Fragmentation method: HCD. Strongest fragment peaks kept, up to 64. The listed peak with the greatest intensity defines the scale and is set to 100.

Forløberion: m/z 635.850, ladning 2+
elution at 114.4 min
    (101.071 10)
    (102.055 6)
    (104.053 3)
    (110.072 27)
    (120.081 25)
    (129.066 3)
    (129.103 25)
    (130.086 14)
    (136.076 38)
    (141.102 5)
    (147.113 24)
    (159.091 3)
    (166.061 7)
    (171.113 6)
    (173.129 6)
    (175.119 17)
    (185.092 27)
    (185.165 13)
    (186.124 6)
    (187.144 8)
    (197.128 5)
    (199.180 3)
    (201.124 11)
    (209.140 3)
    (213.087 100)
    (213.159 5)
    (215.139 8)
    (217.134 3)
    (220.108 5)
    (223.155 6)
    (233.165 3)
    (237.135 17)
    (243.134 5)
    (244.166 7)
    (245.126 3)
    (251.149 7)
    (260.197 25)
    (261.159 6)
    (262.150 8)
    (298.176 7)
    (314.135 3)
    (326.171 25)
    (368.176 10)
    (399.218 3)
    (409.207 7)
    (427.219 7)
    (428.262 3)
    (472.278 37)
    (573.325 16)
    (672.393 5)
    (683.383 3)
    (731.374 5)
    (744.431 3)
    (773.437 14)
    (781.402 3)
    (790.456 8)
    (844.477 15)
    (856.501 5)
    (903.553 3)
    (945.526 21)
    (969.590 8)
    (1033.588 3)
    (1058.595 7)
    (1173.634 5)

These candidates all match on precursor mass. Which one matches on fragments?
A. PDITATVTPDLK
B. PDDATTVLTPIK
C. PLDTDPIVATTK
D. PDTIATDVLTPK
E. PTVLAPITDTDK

A (PDITATVTPDLK). Match counts for b and y ions: 12 for A, 5 for B, 6 for C, 10 for D and 3 for E.

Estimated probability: 99%
Matched peaks: 147.11 (y1), 260.20 (y2), 472.28 (y4), 573.33 (y5), 672.39 (y6), 773.44 (y7), 844.48 (y8), 945.53 (y9), 1173.63 (y11), 213.09 (b2), 326.17 (b3), 427.22 (b4), 129.10 (y1-H2O), 130.09 (y1-NH3), 409.21 (b4-H2O), 781.40 (b8-H2O), 185.09 (a2), 298.18 (a3), 173.13 (int(TV-CO)), 187.14 (int(IT-CO)), 197.13 (int(IT-H2O)), 201.12 (int(TV)), 215.14 (int(IT)), 314.14 (int(TPD))